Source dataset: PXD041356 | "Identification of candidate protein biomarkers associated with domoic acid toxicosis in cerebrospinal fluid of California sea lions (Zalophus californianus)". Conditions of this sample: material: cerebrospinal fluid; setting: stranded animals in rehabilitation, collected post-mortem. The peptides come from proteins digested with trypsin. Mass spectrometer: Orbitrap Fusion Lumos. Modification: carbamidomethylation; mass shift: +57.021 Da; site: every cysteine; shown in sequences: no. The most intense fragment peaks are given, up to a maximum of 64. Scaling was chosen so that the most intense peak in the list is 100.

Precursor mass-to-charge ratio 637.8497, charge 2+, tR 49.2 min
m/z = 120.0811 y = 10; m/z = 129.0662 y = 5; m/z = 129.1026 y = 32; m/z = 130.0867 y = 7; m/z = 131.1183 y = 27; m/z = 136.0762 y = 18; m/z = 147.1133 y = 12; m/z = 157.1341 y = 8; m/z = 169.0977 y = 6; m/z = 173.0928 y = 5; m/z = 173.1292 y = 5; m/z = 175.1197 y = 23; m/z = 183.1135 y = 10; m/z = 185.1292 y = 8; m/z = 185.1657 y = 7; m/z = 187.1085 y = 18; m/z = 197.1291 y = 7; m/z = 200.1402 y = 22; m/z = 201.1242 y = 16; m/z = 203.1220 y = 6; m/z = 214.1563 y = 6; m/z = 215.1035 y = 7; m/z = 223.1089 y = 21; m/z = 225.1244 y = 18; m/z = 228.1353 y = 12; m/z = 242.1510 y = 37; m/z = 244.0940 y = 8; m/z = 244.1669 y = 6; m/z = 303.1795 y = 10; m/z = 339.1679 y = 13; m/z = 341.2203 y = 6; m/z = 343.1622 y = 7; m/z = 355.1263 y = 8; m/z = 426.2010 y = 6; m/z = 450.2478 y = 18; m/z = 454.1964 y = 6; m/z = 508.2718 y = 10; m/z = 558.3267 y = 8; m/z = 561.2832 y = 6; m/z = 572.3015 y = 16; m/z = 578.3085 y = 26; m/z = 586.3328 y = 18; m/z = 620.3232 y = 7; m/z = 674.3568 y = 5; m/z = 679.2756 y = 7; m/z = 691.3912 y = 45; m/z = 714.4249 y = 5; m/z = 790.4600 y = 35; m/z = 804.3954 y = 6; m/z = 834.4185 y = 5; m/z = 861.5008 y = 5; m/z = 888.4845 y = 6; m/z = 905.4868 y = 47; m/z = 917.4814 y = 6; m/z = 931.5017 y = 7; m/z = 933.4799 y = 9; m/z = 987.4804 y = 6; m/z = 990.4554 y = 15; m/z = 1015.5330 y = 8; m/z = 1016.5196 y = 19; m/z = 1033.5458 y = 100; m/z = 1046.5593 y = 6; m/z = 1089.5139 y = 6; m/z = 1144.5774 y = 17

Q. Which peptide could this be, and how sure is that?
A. LQQDVLQFQR (0.99)

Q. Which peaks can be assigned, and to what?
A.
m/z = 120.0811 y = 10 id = F immonium; m/z = 129.0662 y = 5 id = n/a; m/z = 129.1026 y = 32 id = n/a; m/z = 130.0867 y = 7 id = n/a; m/z = 131.1183 y = 27 id = n/a; m/z = 136.0762 y = 18 id = n/a; m/z = 147.1133 y = 12 id = n/a; m/z = 157.1341 y = 8 id = n/a; m/z = 169.0977 y = 6 id = n/a; m/z = 173.0928 y = 5 id = n/a; m/z = 173.1292 y = 5 id = n/a; m/z = 175.1197 y = 23 id = y1; m/z = 183.1135 y = 10 id = n/a; m/z = 185.1292 y = 8 id = n/a; m/z = 185.1657 y = 7 id = n/a; m/z = 187.1085 y = 18 id = int(DV-CO); m/z = 197.1291 y = 7 id = n/a; m/z = 200.1402 y = 22 id = n/a; m/z = 201.1242 y = 16 id = n/a; m/z = 203.1220 y = 6 id = n/a; m/z = 214.1563 y = 6 id = a2; m/z = 215.1035 y = 7 id = int(DV); m/z = 223.1089 y = 21 id = n/a; m/z = 225.1244 y = 18 id = b2-NH3; m/z = 228.1353 y = 12 id = n/a; m/z = 242.1510 y = 37 id = b2; m/z = 244.0940 y = 8 id = int(QD); m/z = 244.1669 y = 6 id = n/a; m/z = 303.1795 y = 10 id = y2; m/z = 339.1679 y = 13 id = n/a; m/z = 341.2203 y = 6 id = int(VLQ); m/z = 343.1622 y = 7 id = int(QDV); m/z = 355.1263 y = 8 id = n/a; m/z = 426.2010 y = 6 id = n/a; m/z = 450.2478 y = 18 id = y3; m/z = 454.1964 y = 6 id = n/a; m/z = 508.2718 y = 10 id = y8-H2O^2; m/z = 558.3267 y = 8 id = n/a; m/z = 561.2832 y = 6 id = y4-NH3; m/z = 572.3015 y = 16 id = y9-H2O^2; m/z = 578.3085 y = 26 id = y4; m/z = 586.3328 y = 18 id = n/a; m/z = 620.3232 y = 7 id = n/a; m/z = 674.3568 y = 5 id = n/a; m/z = 679.2756 y = 7 id = n/a; m/z = 691.3912 y = 45 id = y5; m/z = 714.4249 y = 5 id = n/a; m/z = 790.4600 y = 35 id = y6; m/z = 804.3954 y = 6 id = n/a; m/z = 834.4185 y = 5 id = n/a; m/z = 861.5008 y = 5 id = n/a; m/z = 888.4845 y = 6 id = n/a; m/z = 905.4868 y = 47 id = y7; m/z = 917.4814 y = 6 id = n/a; m/z = 931.5017 y = 7 id = n/a; m/z = 933.4799 y = 9 id = n/a; m/z = 987.4804 y = 6 id = n/a; m/z = 990.4554 y = 15 id = n/a; m/z = 1015.5330 y = 8 id = y8-H2O; m/z = 1016.5196 y = 19 id = y8-NH3; m/z = 1033.5458 y = 100 id = y8; m/z = 1046.5593 y = 6 id = n/a; m/z = 1089.5139 y = 6 id = n/a; m/z = 1144.5774 y = 17 id = y9-NH3

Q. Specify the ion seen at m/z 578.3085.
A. m/z 578.3085 is assigned as y4, that is, the last 4 residues (QFQR), charge 1+.

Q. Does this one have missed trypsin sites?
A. No.